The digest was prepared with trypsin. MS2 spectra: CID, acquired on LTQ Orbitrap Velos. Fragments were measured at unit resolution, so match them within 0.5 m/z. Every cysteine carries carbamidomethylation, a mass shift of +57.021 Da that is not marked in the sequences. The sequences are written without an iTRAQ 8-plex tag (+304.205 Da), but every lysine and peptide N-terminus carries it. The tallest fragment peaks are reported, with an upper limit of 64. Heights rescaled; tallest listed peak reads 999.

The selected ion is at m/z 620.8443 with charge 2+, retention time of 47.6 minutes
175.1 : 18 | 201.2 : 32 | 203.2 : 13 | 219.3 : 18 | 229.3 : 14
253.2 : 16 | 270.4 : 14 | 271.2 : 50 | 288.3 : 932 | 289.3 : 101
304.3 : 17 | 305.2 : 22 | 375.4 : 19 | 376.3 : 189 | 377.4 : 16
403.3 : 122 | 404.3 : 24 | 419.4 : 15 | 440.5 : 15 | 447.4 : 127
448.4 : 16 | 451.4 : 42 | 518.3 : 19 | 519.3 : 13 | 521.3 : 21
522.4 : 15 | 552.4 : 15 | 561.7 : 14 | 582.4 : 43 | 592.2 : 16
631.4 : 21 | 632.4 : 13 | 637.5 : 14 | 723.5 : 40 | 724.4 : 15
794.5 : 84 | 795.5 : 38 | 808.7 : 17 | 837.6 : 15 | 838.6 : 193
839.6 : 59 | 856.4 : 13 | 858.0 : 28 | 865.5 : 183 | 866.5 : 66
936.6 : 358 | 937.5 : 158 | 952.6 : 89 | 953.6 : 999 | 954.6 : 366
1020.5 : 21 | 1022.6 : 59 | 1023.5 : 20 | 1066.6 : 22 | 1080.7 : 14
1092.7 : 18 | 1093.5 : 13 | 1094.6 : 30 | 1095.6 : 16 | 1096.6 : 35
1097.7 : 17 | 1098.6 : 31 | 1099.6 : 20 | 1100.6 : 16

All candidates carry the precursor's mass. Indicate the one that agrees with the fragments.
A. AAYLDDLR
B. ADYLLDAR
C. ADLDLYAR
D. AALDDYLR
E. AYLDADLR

AAYLDDLR, candidate A. Ion matches (b and y): 13 for A, 5 for B, 7 for C, 9 for D and 8 for E.

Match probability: 99%
What each peak is:
| m/z | ion |
|---|---|
| 288.3 | y2+ |
| 403.3 | y3+ |
| 631.4 | y5+ |
| 794.5 | y6+ |
| 865.5 | y7+ |
| 376.3 | b1+ |
| 447.4 | b2+ |
| 723.5 | b4+ |
| 838.6 | b5+ |
| 953.6 | b6+ |
| 1066.6 | b7+ |
| 271.2 | y2-NH3+ |
| 582.4 | a3+ |
| 377.4 | b1+ 13C |
| 404.3 | y3+ 13C |
| 448.4 | b2+ 13C |
| 724.4 | b4+ 13C |
| 795.5 | y6+ 13C |
| 839.6 | b5+ 13C |
| 866.5 | y7+ 13C |
| 954.6 | b6+ 13C |